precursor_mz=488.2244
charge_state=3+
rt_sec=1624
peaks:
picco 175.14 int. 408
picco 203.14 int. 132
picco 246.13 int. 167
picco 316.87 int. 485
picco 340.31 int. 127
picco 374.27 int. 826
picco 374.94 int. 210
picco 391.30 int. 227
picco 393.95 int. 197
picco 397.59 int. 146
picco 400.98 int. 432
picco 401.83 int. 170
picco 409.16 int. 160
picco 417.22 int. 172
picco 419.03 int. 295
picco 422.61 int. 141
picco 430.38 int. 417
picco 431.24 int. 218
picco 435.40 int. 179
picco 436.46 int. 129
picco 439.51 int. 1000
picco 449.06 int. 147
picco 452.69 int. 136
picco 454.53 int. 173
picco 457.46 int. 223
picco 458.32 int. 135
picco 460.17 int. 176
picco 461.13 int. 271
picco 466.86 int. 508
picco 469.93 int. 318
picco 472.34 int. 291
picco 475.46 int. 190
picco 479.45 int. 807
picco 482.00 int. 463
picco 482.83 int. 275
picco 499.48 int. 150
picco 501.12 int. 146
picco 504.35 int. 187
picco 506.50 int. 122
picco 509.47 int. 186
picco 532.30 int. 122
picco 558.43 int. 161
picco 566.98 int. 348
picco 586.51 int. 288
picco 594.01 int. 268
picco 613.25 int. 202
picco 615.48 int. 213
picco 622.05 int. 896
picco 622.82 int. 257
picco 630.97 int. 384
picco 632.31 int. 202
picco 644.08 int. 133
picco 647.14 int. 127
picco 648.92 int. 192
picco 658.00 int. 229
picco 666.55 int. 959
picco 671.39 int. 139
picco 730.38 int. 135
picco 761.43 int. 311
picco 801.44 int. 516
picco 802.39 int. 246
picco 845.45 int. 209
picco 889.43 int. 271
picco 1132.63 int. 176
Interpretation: MAQDKQEQEEAR
Reliability: 0.99
Molecular formula: C57H95N19O24S | Error: -0.3 ppm | Explained intensity: 23% | Cleavages seen: 10 of 11 | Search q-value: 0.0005 | Taxon: Pogona vitticeps | Precursor neutral mass: 1461.651 Da | Stretches of unproven order: none
Fragment assignments: 175.14 y1, 246.13 y2, 504.35 y4, 632.31 y5, 316.87 y5++, 761.43 y6, 889.43 y7, 509.47 y8++, 1132.63 y9, 566.98 y9++, 630.97 y10++, 666.55 y11++, 203.14 b2

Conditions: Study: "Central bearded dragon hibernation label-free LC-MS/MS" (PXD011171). The sample analysed here came from Pogona vitticeps. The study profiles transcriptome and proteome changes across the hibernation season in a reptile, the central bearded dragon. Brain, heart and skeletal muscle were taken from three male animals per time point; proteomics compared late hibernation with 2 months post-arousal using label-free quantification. Enzymatic digestion was performed using trypsin. The measurements were made on Orbitrap Fusion Lumos. Expect fragment mass errors of up to 0.5 m/z.